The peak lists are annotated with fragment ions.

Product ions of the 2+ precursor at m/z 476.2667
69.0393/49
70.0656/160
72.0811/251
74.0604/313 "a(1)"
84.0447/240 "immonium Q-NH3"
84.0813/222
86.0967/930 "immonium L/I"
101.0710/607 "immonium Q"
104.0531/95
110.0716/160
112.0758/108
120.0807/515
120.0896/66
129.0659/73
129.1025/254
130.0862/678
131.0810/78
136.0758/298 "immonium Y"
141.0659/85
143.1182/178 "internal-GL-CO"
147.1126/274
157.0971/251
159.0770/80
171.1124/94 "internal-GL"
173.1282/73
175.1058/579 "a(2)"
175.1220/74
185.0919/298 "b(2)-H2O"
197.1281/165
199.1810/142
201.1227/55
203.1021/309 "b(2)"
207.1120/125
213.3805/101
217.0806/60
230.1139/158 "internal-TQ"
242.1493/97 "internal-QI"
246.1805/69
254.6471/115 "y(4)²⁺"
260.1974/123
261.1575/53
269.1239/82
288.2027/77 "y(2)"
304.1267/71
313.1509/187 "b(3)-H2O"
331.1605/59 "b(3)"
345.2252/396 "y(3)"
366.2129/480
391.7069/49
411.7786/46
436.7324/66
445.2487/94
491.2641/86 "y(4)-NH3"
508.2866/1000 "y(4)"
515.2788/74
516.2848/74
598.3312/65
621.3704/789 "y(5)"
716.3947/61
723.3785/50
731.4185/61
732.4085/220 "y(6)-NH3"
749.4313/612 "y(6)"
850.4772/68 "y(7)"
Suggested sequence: TTQIYGLR
Confidence in the match: 65%
Not ruled out: TTQIYGIR (prob. 30%)

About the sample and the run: The sample comes from Maribacter sp. MAR_2009_72. Conditions of this sample: strain: MAR_2009_72 (DSM 29384); material: cells; medium: HaHa_100V with 0.3 g/L casamino acids; treatment: galactose; dose: 2 g/L; time: harvest at OD600 0.25. Enzymatic digestion was performed using trypsin. Measured on Q Exactive HF (HCD).